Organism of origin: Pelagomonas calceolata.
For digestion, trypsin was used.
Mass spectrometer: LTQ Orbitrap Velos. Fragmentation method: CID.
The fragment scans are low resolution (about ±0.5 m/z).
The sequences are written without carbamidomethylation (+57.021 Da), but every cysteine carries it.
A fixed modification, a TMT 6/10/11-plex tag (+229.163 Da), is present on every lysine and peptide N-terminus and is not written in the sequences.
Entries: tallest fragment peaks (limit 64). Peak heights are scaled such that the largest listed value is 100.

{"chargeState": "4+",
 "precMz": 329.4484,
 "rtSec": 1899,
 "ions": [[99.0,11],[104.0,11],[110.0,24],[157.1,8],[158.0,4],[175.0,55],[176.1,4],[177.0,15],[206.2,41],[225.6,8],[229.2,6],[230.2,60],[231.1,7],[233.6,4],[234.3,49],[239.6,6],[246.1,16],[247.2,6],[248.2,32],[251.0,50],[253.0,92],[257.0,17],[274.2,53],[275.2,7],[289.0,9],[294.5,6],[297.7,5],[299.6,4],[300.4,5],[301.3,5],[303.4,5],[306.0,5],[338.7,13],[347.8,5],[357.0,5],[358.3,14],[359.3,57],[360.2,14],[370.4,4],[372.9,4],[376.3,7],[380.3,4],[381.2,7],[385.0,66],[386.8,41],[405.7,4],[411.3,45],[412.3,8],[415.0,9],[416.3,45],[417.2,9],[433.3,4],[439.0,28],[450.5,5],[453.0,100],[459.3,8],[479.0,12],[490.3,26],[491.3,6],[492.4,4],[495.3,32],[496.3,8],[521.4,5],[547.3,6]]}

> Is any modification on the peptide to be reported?
The answer is no.

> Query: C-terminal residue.
R, arginine.

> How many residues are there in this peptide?
7 residues in total.

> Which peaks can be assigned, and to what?
  175.0 y1+ +R
  274.2 y2+ +V
  411.3 y3+ +H
  206.2 y3++
  385.0 y4++ +K
  257.0 y4+++
  450.5 y5++ +M
  479.0 y6++ +G
  359.3 b1+ +E
  416.3 b2+ +G
  547.3 b3+ +M
  453.0 b4++ +K
  157.1 y1-H2O+
  104.0 imm. M
  110.0 imm. H
  360.2 b1+ iso1
  412.3 y3+ iso1
  417.2 b2+ iso1

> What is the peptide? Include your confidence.
EGMKHVR
Posterior probability: 0.99
Other possibilities: none close

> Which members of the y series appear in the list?
y1, y2, y3, y4, y5 and y6.

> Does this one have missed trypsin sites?
1 altogether: after K4.

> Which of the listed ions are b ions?
b1, b2, b3 and b4.